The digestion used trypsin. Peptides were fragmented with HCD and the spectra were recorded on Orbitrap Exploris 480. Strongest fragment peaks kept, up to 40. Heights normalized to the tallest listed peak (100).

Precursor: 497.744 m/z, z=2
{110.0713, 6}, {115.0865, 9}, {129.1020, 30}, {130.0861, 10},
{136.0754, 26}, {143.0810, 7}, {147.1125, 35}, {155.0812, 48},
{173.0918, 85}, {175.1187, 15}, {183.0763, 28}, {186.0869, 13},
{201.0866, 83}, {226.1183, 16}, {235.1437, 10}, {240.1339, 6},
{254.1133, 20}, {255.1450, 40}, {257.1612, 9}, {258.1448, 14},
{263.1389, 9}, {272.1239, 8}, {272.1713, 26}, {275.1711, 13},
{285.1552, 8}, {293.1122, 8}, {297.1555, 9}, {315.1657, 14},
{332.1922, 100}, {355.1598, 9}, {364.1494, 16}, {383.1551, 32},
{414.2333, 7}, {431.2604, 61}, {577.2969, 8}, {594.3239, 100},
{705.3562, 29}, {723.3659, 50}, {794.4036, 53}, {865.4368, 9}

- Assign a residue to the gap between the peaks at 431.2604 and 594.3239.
  The gap is 163.0635, which matches tyrosine (Y), residue mass 163.0633.

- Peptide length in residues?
  9 residues long.

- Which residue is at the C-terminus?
  K, that is, lysine.

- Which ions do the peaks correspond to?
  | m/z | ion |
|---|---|
| 147.1125 | y1 |
| 275.1711 | y2 |
| 332.1922 | y3 |
| 431.2604 | y4 |
| 594.3239 | y5 |
| 723.3659 | y6 |
| 794.4036 | y7 |
| 865.4368 | y8 |
| 201.0866 | b2 |
| 272.1239 | b3 |
| 129.1020 | y1-H2O |
| 130.0861 | y1-NH3 |
| 257.1612 | y2-H2O |
| 258.1448 | y2-NH3 |
| 315.1657 | y3-NH3 |
| 414.2333 | y4-NH3 |
| 577.2969 | y5-NH3 |
| 705.3562 | y6-H2O |
| 183.0763 | b2-H2O |
| 254.1133 | b3-H2O |
| 383.1551 | b4-H2O |
| 173.0918 | a2 |
| 115.0865 | AA-CO internal |
| 143.0810 | AA internal |
| 186.0869 | GQ internal |
| 235.1437 | YV-CO internal |
| 263.1389 | YV internal |
| 285.1552 | VGQ internal |
| 293.1122 | EY internal |
| 364.1494 | AEY internal |
| 136.0754 | immonium Y |

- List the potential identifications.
  EAAEYVGQK
Probability: 0.99

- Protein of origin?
  P24 oleosin isoform A (P29530, Glycine max), residues 153 to 161 (shared; other genes: 2).

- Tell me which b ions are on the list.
  b2 and b3.